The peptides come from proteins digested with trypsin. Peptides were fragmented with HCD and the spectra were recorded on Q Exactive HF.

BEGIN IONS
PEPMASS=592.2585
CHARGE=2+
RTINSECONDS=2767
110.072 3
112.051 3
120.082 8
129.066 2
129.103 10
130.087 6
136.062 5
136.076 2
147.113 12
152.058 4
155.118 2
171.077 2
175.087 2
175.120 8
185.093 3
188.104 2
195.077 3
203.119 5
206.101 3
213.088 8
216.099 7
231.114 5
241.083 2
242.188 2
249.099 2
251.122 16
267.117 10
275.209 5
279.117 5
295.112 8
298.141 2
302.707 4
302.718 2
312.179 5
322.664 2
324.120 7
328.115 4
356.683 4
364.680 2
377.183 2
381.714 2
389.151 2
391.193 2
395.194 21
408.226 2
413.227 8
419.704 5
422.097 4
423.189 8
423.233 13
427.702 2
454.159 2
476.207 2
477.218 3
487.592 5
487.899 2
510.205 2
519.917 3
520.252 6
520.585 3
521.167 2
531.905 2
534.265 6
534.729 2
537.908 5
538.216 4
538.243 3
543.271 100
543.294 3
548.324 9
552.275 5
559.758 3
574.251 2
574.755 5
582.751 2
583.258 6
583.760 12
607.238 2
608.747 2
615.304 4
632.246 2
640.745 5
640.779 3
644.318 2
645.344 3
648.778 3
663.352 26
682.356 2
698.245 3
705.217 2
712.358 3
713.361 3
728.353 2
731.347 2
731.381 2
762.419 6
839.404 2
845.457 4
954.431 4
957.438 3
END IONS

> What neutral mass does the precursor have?
1182.502 Da, calculated as (m/z − 1.00728) × 2.

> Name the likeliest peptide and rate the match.
(-17.03)-QET(+79.97)VDC(+57.02)LKK
Chance of being right: 0.99

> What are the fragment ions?
147.113,y1
275.209,y2
548.324,y4
663.352,y5
762.419,y6
381.714,y6(2+)
241.083,b2
422.097,b3
521.167,b4
129.103,y1-18
130.087,y1-17
645.344,y5-18
845.457,y7-98
423.233,y7-98(2+)
324.120,b3-98
423.189,b4-98
538.216,b5-98
698.245,b6-98
510.205,b8-18(2+)
213.088,a2
543.271,precursor-98(2+)
583.258,precursor-18(2+)
242.188,internal LK
389.151,internal DC(+57.02)L